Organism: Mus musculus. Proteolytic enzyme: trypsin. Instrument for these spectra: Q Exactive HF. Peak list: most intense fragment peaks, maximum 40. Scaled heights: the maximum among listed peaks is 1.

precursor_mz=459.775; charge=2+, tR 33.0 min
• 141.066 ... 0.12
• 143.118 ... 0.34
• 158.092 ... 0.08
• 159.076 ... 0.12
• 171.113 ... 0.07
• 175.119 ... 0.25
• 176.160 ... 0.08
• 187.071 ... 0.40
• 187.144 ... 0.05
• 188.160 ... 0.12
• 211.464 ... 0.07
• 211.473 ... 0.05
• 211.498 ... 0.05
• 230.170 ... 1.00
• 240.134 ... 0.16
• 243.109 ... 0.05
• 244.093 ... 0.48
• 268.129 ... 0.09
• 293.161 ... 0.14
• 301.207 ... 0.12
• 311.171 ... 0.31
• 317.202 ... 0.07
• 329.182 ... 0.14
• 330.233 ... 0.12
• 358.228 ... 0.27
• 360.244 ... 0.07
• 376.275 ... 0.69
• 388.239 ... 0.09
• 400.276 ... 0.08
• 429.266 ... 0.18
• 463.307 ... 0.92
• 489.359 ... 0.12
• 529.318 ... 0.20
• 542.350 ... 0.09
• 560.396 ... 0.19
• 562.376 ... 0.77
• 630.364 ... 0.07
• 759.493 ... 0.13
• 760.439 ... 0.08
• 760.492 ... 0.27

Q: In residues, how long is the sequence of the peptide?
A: Its length is 7 residues.

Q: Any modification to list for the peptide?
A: Yes. Modification list: a TMT 6/10/11-plex tag on K7.

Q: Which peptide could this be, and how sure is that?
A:
1. ADGIVSK[TMT6plex] (98%)

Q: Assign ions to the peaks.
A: {"int GI-28": 143.118, "a2": 159.076, "int GI": 171.113, "b2": 187.071, "cleaved tag": 230.170, "b3": 244.093, "y5-17^2+": 358.228, "y1": 376.275, "y2": 463.307, "y3": 562.376}

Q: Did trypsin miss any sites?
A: It has none.

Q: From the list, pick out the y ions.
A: y1, y2 and y3.